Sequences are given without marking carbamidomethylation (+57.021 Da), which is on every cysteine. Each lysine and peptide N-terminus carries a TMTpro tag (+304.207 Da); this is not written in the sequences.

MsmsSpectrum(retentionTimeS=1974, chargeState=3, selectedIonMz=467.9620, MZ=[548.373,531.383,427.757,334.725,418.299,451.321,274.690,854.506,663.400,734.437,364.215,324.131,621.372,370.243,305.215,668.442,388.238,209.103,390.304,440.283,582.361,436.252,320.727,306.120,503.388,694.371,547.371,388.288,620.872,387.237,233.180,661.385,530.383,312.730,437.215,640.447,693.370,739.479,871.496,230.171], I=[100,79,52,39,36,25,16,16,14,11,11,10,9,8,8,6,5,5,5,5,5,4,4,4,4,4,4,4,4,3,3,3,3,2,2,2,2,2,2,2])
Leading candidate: LIHADPK
Estimated confidence: 99%
Calculated mass: 1400.8637 Da
Mass error: +0.3 ppm
Explained intensity: 85%
Cleavages seen: 6 of 6
Stretches of unproven order: none
Assignments: 451.32 (y1) | 548.37 (y2) | 274.69 (y2(2+)) | 663.40 (y3) | 734.44 (y4) | 871.50 (y5) | 436.25 (y5(2+)) | 418.30 (b1) | 531.38 (b2) | 668.44 (b3) | 334.73 (b3(2+)) | 739.48 (b4) | 370.24 (b4(2+)) | 854.51 (b5) | 427.76 (b5(2+)) | 390.30 (a1) | 503.39 (a2) | 640.45 (a3) | 209.10 (internal-HA) | 324.13 (internal-HAD) | 437.22 (internal-IHAD) | 305.22 (cleaved tag)

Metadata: The sample comes from Mus musculus. The digestion used trypsin. The method of fragmentation was HCD.